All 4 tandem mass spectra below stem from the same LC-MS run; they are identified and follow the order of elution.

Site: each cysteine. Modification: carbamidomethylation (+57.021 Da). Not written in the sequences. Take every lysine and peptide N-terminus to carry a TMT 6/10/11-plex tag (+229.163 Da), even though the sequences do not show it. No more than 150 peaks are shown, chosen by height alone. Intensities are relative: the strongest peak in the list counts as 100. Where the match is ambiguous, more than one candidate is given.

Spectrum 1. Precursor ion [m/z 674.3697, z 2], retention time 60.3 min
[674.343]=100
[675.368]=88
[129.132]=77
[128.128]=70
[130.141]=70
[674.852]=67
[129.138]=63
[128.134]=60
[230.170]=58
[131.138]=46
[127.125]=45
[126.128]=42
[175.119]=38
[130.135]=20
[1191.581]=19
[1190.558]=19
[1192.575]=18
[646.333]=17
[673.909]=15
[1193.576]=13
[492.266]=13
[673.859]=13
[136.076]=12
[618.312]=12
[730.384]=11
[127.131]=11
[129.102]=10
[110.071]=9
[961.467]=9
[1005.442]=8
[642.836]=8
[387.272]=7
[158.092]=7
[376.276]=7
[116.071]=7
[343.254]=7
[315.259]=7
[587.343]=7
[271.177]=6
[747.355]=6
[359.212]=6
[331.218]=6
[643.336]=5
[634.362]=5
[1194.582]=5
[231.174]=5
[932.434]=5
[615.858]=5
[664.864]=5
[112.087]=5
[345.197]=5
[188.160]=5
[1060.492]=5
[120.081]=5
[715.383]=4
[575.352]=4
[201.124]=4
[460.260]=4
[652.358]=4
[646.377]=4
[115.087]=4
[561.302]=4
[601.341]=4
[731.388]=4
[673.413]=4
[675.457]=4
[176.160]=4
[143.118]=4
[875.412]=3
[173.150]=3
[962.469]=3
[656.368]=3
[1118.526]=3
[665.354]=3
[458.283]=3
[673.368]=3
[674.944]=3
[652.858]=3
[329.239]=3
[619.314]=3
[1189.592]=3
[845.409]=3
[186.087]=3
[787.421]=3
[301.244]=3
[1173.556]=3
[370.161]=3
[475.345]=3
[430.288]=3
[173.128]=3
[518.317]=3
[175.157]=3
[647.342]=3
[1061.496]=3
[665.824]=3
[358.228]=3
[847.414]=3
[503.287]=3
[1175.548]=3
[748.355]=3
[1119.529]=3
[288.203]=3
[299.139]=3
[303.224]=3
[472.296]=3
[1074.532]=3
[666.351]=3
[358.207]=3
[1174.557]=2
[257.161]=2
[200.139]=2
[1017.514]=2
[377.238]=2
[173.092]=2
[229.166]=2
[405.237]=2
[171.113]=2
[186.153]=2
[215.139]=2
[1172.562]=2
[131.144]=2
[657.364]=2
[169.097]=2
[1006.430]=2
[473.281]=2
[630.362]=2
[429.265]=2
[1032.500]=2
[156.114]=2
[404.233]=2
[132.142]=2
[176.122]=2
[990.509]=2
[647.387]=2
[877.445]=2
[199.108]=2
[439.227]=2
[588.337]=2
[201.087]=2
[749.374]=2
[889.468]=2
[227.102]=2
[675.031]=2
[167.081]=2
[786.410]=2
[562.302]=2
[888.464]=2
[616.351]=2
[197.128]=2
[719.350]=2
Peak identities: 175.119 (y1) | 387.272 (y3) | 787.421 (y7) | 1017.514 (y9) | 331.218 (b1) | 460.260 (b2) | 561.302 (b3) | 961.467 (b7) | 158.092 (y1-17) | 257.161 (y2-17) | 303.224 (a1) | 665.354 (prec-18^2) | 112.087 (imm(R-17)) | 230.170 (tag ion) | 126.128 (reporter) | 127.125 (reporter) | 127.131 (reporter) | 128.128 (reporter) | 128.134 (reporter) | 129.132 (reporter) | 129.138 (reporter) | 130.135 (reporter) | 130.141 (reporter) | 131.138 (reporter) | 131.144 (reporter) | 132.142 (reporter M+1) | 176.122 (y1 M+1) | 231.174 (tag ion M+1) | 562.302 (b3 M+1) | 962.469 (b7 M+1)
Match: TETPTSDLVR 99%
Apparently also in the isolation window: LCDEQGQLR, 2+, precursor 674.35. Ions: 288.203 (y2) | 473.281 (y4) | 503.287 (b2) | 601.341 (y5) | 618.312 (b3) | 730.384 (y6) | 747.355 (b4) | 845.409 (y7) | 875.412 (b5) | 932.434 (b6) | 1005.442 (y8) | 1060.492 (b7)

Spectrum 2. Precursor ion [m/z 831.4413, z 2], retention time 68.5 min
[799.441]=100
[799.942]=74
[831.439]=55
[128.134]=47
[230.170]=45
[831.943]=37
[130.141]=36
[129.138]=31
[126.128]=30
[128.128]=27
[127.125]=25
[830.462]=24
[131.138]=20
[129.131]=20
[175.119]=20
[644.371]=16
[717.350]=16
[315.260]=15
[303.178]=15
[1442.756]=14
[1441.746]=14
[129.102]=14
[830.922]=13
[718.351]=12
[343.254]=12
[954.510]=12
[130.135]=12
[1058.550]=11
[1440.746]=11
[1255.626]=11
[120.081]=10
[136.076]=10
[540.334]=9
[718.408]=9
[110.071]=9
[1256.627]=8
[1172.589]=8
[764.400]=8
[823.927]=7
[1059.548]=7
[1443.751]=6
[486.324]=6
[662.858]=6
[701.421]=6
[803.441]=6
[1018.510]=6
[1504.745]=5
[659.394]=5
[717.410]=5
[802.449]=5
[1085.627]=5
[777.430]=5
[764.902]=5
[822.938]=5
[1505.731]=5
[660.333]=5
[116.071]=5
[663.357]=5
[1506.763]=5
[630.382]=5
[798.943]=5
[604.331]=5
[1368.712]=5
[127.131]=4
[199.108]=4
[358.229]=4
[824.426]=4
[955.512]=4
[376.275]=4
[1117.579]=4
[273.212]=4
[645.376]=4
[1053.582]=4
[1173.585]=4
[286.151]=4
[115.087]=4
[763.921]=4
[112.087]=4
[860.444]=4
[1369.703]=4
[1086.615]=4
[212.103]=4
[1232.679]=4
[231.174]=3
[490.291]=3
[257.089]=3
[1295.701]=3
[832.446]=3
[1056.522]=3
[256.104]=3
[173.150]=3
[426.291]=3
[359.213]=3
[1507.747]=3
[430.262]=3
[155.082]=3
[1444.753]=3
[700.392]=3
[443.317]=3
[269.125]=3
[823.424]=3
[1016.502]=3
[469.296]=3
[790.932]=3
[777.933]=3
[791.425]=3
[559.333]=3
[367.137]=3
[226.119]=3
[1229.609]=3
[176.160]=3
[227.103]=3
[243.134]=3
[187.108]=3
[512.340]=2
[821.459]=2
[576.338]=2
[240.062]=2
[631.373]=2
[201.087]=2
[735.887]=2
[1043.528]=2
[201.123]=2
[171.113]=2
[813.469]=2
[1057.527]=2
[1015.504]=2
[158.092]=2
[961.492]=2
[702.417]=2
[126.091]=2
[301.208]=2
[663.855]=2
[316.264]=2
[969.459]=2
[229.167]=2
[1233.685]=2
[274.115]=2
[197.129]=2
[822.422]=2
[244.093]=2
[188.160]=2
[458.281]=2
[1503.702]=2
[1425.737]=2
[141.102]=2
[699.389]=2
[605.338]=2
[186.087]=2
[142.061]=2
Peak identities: 175.119 (y1) | 303.178 (y2) | 644.371 (y5) | 860.444 (y7) | 961.492 (y8) | 1058.550 (y9) | 1172.589 (y10) | 343.254 (b1) | 490.291 (b2) | 604.331 (b3) | 1018.510 (b7) | 1117.579 (b8) | 158.092 (y1-17) | 286.151 (y2-17) | 1255.626 (y11-64) | 426.291 (b2-64) | 540.334 (b3-64) | 954.510 (b7-64) | 1053.582 (b8-64) | 1295.701 (b10-64) | 315.260 (a1) | 576.338 (a3) | 799.441 (prec-64^2) | 822.938 (prec-17^2) | 831.439 (prec^2) | 112.087 (imm(R-17)) | 230.170 (tag ion) | 126.128 (reporter) | 127.125 (reporter) | 127.131 (reporter) | 128.128 (reporter) | 128.134 (reporter) | 129.131 (reporter) | 129.138 (reporter) | 130.135 (reporter) | 130.141 (reporter) | 131.138 (reporter) | 231.174 (tag ion M+1) | 316.264 (a1 M+1) | 605.338 (b3 M+1) | 645.376 (y5 M+1) | 799.942 (prec-64^2 M+1) | 831.943 (prec^2 M+1) | 832.446 (prec^2 M+2) | 955.512 (b7-64 M+1) | 1059.548 (y9 M+1) | 1173.585 (y10 M+1) | 1256.627 (y11-64 M+1)
Match: LM[Oxidation]NPTTDVLEQR 99%

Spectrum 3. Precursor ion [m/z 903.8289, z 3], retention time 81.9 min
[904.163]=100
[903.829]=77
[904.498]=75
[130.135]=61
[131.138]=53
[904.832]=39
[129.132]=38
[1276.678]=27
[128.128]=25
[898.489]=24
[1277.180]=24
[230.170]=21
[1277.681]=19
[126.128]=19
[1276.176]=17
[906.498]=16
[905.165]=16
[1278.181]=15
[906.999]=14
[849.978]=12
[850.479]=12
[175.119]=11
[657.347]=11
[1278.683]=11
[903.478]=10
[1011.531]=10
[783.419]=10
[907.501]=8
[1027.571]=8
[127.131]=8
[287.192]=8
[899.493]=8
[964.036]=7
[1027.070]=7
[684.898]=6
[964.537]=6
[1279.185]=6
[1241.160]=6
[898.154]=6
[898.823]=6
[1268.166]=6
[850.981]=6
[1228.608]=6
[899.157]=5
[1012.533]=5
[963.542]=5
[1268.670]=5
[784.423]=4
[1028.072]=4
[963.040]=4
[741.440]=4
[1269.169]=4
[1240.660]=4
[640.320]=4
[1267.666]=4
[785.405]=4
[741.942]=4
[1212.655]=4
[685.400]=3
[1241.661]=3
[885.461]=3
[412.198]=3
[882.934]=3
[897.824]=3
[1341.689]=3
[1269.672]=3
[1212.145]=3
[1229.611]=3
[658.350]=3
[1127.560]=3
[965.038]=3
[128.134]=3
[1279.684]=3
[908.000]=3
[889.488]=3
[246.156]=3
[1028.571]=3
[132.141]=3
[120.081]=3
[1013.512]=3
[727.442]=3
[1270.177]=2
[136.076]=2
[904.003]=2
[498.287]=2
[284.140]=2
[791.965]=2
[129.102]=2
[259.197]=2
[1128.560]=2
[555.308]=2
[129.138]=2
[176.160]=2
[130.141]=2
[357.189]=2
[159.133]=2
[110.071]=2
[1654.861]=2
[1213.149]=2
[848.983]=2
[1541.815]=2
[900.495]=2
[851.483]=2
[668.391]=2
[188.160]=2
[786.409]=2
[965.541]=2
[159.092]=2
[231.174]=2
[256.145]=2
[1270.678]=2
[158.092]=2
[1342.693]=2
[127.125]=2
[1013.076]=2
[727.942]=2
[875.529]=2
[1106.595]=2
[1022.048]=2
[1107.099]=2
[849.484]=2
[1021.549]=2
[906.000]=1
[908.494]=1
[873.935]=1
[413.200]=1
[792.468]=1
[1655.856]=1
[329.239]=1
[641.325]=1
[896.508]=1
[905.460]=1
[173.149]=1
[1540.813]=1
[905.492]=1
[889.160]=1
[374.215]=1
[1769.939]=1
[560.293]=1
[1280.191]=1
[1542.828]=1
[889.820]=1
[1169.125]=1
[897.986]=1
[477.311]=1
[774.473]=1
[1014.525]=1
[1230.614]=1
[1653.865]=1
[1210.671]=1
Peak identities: 175.119 (y1) | 246.156 (y2) | 374.215 (y3) | 560.293 (y4) | 657.347 (y5) | 785.405 (y6) | 898.489 (y7) | 1013.512 (y8) | 1127.560 (y9) | 1228.608 (y10) | 1341.689 (y11) | 849.978 (y12^2) | 964.036 (y14^2) | 1021.549 (y15^2) | 1106.595 (y17^2) | 1212.145 (y19^2) | 287.192 (b1) | 498.287 (b3) | 555.308 (b4) | 668.391 (b5) | 783.419 (b6) | 896.508 (b7) | 1011.531 (b8) | 684.898 (b9^2) | 741.440 (b10^2) | 791.965 (b11^2) | 848.983 (b12^2) | 906.498 (b13^2) | 963.040 (b14^2) | 1027.070 (b15^2) | 158.092 (y1-17) | 357.189 (y3-17) | 640.320 (y5-17) | 897.986 (b13-17^2) | 259.197 (a1) | 897.824 (prec-18^3) | 898.154 (prec-17^3) | 903.829 (prec^3) | 256.145 (internal-PW-28) | 284.140 (internal-PW) | 412.198 (internal-QPW) | 159.092 (imm(W)) | 230.170 (tag ion) | 126.128 (reporter) | 127.125 (reporter) | 127.131 (reporter) | 128.128 (reporter) | 128.134 (reporter) | 129.132 (reporter) | 129.138 (reporter) | 130.135 (reporter) | 130.141 (reporter) | 131.138 (reporter) | 132.141 (reporter M+1) | 231.174 (tag ion M+1) | 413.200 (internal-QPW M+1) | 641.325 (y5-17 M+1) | 658.350 (y5 M+1) | 685.400 (b9^2 M+1) | 741.942 (b10^2 M+1) | 784.423 (b6 M+1) | 786.409 (y6 M+1) | 792.468 (b11^2 M+1) | 849.484 (b12^2 M+1) | 850.479 (y12^2 M+1) | 850.981 (y12^2 M+2) | 851.483 (y12^2 M+3) | 899.493 (y7 M+1) | 900.495 (y7 M+2) | 904.163 (prec^3 M+1) | 904.498 (prec^3 M+2) | 904.832 (prec^3 M+3) | 906.999 (b13^2 M+1) | 907.501 (b13^2 M+2) | 908.000 (b13^2 M+3) | 963.542 (b14^2 M+1) | 964.537 (y14^2 M+1) | 965.038 (y14^2 M+2) | 965.541 (y14^2 M+3) | 1012.533 (b8 M+1) | 1014.525 (y8 M+1) | 1022.048 (y15^2 M+1) | 1027.571 (b15^2 M+1) | 1028.072 (b15^2 M+2) | 1028.571 (b15^2 M+3) | 1107.099 (y17^2 M+1) | 1128.560 (y9 M+1) | 1212.655 (y19^2 M+1) | 1213.149 (y19^2 M+2) | 1229.611 (y10 M+1) | 1230.614 (y10 M+2) | 1342.693 (y11 M+1)
Match: GPNGLDLDKLTNDIQPWQAR 99%

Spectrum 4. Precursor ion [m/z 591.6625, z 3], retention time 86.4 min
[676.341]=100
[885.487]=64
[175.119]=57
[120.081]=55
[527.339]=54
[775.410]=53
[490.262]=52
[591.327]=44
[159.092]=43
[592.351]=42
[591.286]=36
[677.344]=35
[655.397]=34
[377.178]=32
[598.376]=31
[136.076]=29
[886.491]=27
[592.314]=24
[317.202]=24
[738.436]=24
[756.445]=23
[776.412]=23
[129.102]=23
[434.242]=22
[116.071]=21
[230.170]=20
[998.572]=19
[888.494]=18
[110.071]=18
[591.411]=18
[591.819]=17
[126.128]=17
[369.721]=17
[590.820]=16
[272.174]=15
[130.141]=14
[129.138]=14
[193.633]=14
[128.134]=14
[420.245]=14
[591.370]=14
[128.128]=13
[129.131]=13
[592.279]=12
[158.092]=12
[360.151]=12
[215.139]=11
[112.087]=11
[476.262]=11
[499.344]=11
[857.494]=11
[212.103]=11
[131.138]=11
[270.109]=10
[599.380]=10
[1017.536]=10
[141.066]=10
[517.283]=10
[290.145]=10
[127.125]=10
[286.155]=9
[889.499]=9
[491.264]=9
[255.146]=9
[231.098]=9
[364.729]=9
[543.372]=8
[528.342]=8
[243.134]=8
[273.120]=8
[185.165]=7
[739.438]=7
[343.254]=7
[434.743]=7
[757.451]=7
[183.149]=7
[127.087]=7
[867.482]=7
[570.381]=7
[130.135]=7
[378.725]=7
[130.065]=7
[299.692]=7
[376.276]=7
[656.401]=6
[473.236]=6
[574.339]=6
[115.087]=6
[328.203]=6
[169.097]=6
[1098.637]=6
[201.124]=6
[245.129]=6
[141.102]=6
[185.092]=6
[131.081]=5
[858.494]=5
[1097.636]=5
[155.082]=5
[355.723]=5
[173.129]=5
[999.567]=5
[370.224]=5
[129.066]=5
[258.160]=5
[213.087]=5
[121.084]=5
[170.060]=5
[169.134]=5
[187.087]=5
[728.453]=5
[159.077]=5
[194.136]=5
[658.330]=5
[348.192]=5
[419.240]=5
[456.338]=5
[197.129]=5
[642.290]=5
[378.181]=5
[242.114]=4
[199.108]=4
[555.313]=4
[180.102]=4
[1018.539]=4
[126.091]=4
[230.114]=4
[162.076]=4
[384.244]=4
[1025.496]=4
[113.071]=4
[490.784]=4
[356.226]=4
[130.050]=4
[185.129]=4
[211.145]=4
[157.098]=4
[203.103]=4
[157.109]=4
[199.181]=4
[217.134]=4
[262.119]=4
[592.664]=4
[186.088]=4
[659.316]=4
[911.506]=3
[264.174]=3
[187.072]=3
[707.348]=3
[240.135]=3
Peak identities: 175.119 (y1) | 290.145 (y2) | 377.178 (y3) | 490.262 (y4) | 676.341 (y5) | 775.410 (y6) | 888.494 (y7) | 1017.536 (y8) | 317.202 (b1) | 527.339 (b3) | 598.376 (b4) | 655.397 (b5) | 756.445 (b6) | 885.487 (b7) | 998.572 (b8) | 1097.636 (b9) | 157.109 (y1-18) | 158.092 (y1-17) | 273.120 (y2-17) | 360.151 (y3-17) | 473.236 (y4-17) | 658.330 (y5-18) | 659.316 (y5-17) | 738.436 (b6-18) | 867.482 (b7-18) | 499.344 (a3) | 570.381 (a4) | 728.453 (a6) | 857.494 (a7) | 129.066 (internal-AG) | 131.081 (internal-GT-28) | 141.066 (internal-GT-18) | 159.077 (internal-GT) | 173.129 (internal-LS-28) | 183.149 (internal-PL-28) | 185.129 (internal-LA) | 201.124 (internal-LS) | 203.103 (internal-TE-28) | 211.145 (internal-PL) | 212.103 (internal-AGT-18) | 213.087 (internal-TE-18) | 215.139 (internal-EL-28) | 230.114 (internal-AGT) | 231.098 (internal-TE) | 243.134 (internal-EL) | 258.160 (internal-VW-28) | 286.155 (internal-VW) | 112.087 (imm(R-17)) | 159.092 (imm(W)) | 230.170 (tag ion) | 126.128 (reporter) | 127.125 (reporter) | 128.128 (reporter) | 128.134 (reporter) | 129.131 (reporter) | 129.138 (reporter) | 130.135 (reporter) | 130.141 (reporter) | 131.138 (reporter) | 378.181 (y3 M+1) | 491.264 (y4 M+1) | 528.342 (b3 M+1) | 599.380 (b4 M+1) | 656.401 (b5 M+1) | 677.344 (y5 M+1) | 739.438 (b6-18 M+1) | 757.451 (b6 M+1) | 776.412 (y6 M+1) | 858.494 (a7 M+1) | 886.491 (b7 M+1) | 889.499 (y7 M+1) | 999.567 (b8 M+1) | 1018.539 (y8 M+1) | 1098.637 (b9 M+1)
Match: SPLAGTELVWLSDR 99%

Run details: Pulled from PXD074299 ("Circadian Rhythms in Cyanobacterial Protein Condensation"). organism=Synechococcus elongatus PCC 7942 = FACHB-805. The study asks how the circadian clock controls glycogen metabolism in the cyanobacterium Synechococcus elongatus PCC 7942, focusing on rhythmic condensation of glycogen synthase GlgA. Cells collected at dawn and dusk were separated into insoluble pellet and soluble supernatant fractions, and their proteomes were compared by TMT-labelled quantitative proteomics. Sample conditions: strain: PCC 7942; time: dawn; extract: insoluble pellet fraction. enzyme=trypsin. Fragmentation by HCD; spectra measured on Orbitrap Fusion Lumos.